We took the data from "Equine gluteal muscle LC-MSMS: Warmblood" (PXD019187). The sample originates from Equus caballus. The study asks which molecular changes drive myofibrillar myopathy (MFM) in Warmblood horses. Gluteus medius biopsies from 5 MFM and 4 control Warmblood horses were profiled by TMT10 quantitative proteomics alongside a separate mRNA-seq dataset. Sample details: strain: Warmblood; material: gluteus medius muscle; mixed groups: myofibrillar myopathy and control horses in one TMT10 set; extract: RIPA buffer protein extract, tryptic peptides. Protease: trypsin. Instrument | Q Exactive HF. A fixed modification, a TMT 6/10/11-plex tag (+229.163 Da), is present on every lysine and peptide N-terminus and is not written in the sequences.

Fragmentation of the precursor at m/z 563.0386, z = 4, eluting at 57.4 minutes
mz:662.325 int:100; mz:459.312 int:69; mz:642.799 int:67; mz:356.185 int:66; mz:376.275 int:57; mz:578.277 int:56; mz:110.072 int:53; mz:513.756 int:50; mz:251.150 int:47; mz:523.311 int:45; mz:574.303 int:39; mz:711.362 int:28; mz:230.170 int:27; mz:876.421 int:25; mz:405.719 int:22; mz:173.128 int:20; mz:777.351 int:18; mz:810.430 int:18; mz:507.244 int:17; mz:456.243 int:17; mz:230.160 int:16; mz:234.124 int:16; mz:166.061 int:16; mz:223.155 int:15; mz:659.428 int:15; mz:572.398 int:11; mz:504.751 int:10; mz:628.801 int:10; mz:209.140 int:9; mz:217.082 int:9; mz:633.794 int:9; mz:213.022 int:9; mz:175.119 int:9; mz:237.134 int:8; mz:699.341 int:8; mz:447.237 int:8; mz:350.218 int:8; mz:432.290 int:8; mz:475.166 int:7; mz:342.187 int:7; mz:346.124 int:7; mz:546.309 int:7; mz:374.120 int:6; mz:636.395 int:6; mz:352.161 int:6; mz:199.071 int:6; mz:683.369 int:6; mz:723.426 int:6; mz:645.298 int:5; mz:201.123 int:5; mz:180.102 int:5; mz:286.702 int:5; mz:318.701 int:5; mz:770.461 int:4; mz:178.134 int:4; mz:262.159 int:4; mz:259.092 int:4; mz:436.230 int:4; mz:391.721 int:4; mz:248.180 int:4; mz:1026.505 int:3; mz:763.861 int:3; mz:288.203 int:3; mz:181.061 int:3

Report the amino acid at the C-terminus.
Lysine, K.

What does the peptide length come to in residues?
Residue count: 16.

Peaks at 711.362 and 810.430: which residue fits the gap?
The gap is 99.068, which matches valine (V), residue mass 99.068.

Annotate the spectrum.
376.275 is y1 +K, 523.311 is y2 +M[Oxidation], 262.159 is y2(2+), 636.395 is y3 +L, 318.701 is y3(2+), 723.426 is y4 +S, 574.303 is b4, 711.362 is b5 +H, 356.185 is b5(2+), 810.430 is b6 +V, 405.719 is b6(2+), 456.243 is b7(2+) +T, 1026.505 is b8 +D, 513.756 is b8(2+), 578.277 is b9(2+) +E, 642.799 is b10(2+) +E, 699.341 is b11(2+) +L, 763.861 is b12(2+) +E, 459.312 is y2-CH4SO, 230.160 is y2-CH4SO(2+), 572.398 is y3-CH4SO, 286.702 is y3-CH4SO(2+), 659.428 is y4-CH4SO, 447.237 is b7-H2O(2+), 504.751 is b8-H2O(2+), 633.794 is b10-H2O(2+), 546.309 is a4, 683.369 is a5, 173.128 is internal-VT-CO, 199.071 is internal-TD-H2O, 201.123 is internal-VT, 209.140 is internal-HV-CO, 217.082 is internal-TD, 237.134 is internal-HV, 259.092 is internal-EE, 346.124 is internal-TDE, 374.120 is internal-DEE, 475.166 is internal-TDEE, 110.072 is imm H, 230.170 is cleaved tag

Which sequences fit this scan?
{"ASGEHVTDEELESLM[Oxidation]K": 0.99}

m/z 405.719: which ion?
The annotation at m/z 405.719 is b6(2+), which stands for the first 6 residues (ASGEHV), charge 2+.

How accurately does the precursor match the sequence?
That is an error of -2.0 ppm, since the calculated m/z is 563.0397.